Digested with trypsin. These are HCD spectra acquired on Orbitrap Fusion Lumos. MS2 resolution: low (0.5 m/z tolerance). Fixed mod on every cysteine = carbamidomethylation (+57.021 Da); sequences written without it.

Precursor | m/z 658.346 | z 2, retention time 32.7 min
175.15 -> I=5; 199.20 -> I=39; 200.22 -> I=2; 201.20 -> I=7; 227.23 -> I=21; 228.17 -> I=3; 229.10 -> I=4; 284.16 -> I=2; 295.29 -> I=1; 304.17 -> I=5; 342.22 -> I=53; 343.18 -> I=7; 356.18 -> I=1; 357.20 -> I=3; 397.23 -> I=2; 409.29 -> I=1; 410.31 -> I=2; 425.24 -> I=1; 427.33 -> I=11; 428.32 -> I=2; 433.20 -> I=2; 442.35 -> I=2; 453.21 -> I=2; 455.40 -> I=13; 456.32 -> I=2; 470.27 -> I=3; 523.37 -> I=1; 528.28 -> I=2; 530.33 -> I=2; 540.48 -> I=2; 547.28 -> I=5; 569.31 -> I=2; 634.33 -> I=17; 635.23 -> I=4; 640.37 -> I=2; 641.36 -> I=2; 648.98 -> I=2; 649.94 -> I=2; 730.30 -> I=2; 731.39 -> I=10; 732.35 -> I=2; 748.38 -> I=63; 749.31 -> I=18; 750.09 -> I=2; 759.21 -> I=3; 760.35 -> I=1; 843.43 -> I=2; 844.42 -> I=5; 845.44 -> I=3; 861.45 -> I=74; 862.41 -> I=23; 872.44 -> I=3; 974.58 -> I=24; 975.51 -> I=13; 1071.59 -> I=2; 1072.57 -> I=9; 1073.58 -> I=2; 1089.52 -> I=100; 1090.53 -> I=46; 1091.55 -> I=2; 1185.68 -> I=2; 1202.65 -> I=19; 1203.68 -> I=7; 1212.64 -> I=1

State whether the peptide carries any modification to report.
No, none to report.

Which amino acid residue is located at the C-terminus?
It is arginine (R).

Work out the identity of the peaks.
mz,ion
175.15,y1
304.17,y2
433.20,y3
547.28,y4
634.33,y5
748.38,y6
861.45,y7
974.58,y8
1089.52,y9
1202.65,y10
227.23,b2
342.22,b3
455.40,b4
730.30,y6-H2O
731.39,y6-NH3
844.42,y7-NH3
1071.59,y9-H2O
1072.57,y9-NH3
199.20,a2
427.33,a4
456.32,b4 13C
635.23,y5 13C
732.35,y6-NH3 13C
749.31,y6 13C
845.44,y7-NH3 13C
862.41,y7 13C
975.51,y8 13C
1073.58,y9-NH3 13C
1090.53,y9 13C
1203.68,y10 13C

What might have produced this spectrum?
ILDIINSNEER [99%]

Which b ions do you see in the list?
b2, b3 and b4.

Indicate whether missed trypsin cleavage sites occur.
No site was missed.

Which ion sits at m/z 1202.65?
m/z 1202.65 is due to y10, that is, the last 10 residues (LDIINSNEER), charge 1+.